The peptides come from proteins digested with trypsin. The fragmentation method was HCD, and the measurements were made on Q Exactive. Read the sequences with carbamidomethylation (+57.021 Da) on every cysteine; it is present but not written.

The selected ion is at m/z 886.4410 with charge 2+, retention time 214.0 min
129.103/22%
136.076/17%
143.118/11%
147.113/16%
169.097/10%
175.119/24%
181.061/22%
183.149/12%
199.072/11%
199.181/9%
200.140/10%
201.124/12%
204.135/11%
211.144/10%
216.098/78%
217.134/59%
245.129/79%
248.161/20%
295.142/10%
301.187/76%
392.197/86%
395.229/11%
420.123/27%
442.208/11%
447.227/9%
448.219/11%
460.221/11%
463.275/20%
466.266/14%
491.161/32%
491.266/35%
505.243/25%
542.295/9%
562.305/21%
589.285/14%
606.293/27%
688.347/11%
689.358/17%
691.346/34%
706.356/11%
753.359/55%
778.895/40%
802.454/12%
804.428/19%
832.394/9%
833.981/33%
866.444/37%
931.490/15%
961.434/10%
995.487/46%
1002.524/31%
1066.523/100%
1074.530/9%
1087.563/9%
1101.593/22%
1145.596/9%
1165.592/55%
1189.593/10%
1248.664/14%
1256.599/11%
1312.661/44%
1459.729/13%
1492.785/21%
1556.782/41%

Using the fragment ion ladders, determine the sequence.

With m/z 886.4410 and charge 2+, the precursor has a neutral mass of 1770.867 Da.

The y ions, taken from the C-terminus, build up from water plus a proton (19.018):
y1 147.113: +128.095 = K
y2 204.135: +57.022 = G
y3 301.187: +97.052 = P
y4 448.219: +147.032 = M(+15.99)
y5 505.243: +57.024 = G
y6 606.293: +101.050 = T
y7 753.359: +147.066 = F
y8 866.444: +113.085 = L/I
y9 995.487: +129.043 = E
y10 1066.523: +71.036 = A
y11 1165.592: +99.069 = V
y12 1312.661: +147.069 = F
y13 1459.729: +147.068 = F
y14 1556.782: +97.053 = P
What is left from the last y ion to MH+: 215.09 = a gap that fits N + T, or Q + S (order open)

Take a proton (1.007) as the start and read the b series from the N-terminus:
b2 216.098: +215.091 = a gap that fits N + T, or Q + S (order open)
b4 460.221: +244.123 = a gap that fits F + P, or L/I + M (order open)
b6 706.356: +246.135 = a gap that fits F + V (order open)

Combined: <215.091>PFFVAELFTGM(ox)PGK. These steps give only the mass of each gap. I and L are not distinguished.

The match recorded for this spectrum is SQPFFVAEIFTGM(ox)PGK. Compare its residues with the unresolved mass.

The gap of 215.091 is SQ, calculated 215.091.
Whole peptide: calculated 1770.865 Da, measured 1770.867.

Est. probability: 0.99
Fragment matches:
| m/z | ion |
|---|---|
| 129.103 | y1-H2O |
| 147.113 | y1 |
| 199.072 | b2-NH3 |
| 204.135 | y2 |
| 216.098 | b2 |
| 217.134 | internal-PF-CO |
| 245.129 | internal-PF |
| 295.142 | b3-H2O |
| 301.187 | y3 |
| 392.197 | internal-PFF |
| 442.208 | b4-H2O |
| 447.227 | internal-FVAE |
| 448.219 | y4 |
| 460.221 | b4 |
| 491.266 | internal-PFFV |
| 505.243 | y5 |
| 542.295 | y6-CH4SO |
| 562.305 | internal-PFFVA |
| 606.293 | y6 |
| 688.347 | b6-H2O |
| 689.358 | y7-CH4SO |
| 691.346 | internal-PFFVAE |
| 706.356 | b6 |
| 753.359 | y7 |
| 778.895 | y14++ |
| 866.444 | y8 |
| 931.490 | y9-CH4SO |
| 995.487 | y9 |
| 1002.524 | y10-CH4SO |
| 1066.523 | y10 |
| 1101.593 | y11-CH4SO |
| 1165.592 | y11 |
| 1248.664 | y12-CH4SO |
| 1312.661 | y12 |
| 1459.729 | y13 |
| 1492.785 | y14-CH4SO |
| 1556.782 | y14 |